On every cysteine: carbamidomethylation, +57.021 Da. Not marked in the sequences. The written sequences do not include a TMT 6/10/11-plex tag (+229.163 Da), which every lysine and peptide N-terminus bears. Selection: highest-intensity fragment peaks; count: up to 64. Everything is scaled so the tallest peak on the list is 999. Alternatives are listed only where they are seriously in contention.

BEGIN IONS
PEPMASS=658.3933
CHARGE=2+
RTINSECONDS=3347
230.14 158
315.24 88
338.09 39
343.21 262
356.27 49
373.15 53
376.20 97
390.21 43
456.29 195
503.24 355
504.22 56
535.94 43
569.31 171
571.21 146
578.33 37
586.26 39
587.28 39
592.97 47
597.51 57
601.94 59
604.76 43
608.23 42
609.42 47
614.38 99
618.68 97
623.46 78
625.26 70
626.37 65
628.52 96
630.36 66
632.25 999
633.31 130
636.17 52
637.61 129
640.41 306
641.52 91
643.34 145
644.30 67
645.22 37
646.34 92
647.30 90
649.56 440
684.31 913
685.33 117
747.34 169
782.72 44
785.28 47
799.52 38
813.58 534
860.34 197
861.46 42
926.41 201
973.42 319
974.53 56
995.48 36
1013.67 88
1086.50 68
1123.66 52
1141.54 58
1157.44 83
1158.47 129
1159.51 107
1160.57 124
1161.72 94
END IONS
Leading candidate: LLLDEISQR
Estimated confidence: 0.99
Intensity explained: 63% | Bonds covered: 8 of 8 | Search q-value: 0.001 | Protein match: ATP-binding cassette sub-family C member 4 (ABCC4, O15439)
Matched peaks:
a1	315.24
b1	343.21
y3-NH3	373.15
y3	390.21
b2	456.29
y4	503.24
y4 13C	504.22
b3	569.31
y5	632.25
y5 13C	633.31
precursor-H2O++	649.56
b4	684.31
b4 13C	685.33
y6	747.34
b5	813.58
y7	860.34
y7 13C	861.46
b6	926.41
y8	973.42
y8 13C	974.53
b7-H2O	995.48
b7	1013.67
b8-H2O	1123.66
b8	1141.54

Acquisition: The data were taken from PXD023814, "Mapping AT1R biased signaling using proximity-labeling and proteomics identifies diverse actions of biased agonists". Sample: Homo sapiens. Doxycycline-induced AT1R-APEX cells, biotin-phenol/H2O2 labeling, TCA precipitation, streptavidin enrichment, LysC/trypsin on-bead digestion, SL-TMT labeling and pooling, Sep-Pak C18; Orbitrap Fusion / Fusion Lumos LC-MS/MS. Experimental condition: material: cells (streptavidin-enriched proximity-labeled proteins); genotype: doxycycline-inducible AT1R-APEX overexpression; extract: biotin-streptavidin enrichment; method: TMT multiplexed labeling, Orbitrap. The proteins were cleaved with trypsin. Method used for fragmentation: CID. Expect fragment mass errors of up to 0.5 m/z.